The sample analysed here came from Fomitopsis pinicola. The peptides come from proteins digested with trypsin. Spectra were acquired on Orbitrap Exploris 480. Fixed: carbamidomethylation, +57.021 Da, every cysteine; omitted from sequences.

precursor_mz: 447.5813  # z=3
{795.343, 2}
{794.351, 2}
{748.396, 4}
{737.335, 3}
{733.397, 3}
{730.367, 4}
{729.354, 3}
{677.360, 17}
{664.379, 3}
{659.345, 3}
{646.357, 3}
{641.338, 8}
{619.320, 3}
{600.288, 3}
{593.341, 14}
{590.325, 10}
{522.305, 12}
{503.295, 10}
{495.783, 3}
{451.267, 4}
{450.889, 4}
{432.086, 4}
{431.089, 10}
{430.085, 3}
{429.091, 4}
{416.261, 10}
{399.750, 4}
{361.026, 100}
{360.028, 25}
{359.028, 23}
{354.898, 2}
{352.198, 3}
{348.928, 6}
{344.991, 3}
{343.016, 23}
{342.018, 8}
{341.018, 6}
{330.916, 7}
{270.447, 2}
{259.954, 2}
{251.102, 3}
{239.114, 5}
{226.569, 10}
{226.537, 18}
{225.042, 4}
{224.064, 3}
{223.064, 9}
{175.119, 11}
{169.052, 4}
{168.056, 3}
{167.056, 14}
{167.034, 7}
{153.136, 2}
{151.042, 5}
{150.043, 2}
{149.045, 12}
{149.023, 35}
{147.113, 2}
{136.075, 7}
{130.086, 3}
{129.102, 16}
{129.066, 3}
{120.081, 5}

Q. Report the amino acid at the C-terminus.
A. Arginine, i.e. R.

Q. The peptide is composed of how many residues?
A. The peptide is 14 residues long.

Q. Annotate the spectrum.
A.
175.119  y1
416.261  y4
503.295  y5
590.325  y6
677.360  y7
748.396  y8
239.114  b2
352.198  b3
451.267  b4
522.305  b5
593.341  b6
664.379  b7
659.345  y7-H2O
733.397  b8-H2O

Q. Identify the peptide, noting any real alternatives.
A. HTIVAAASSSGLAR, high

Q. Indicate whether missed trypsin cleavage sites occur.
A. Missed cleavages: none.

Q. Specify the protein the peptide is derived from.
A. D-xylose 1-dehydrogenase (NADP(+), D-xylono-1,5-lactone-forming) (FOMPIDRAFT_153473, S8G5G5, Fomitopsis schrenkii), residues 39 to 52.

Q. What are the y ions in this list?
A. y1, y4, y5, y6, y7 and y8.

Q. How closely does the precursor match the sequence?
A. That is an error of +0.9 ppm, since the calculated m/z is 447.5809.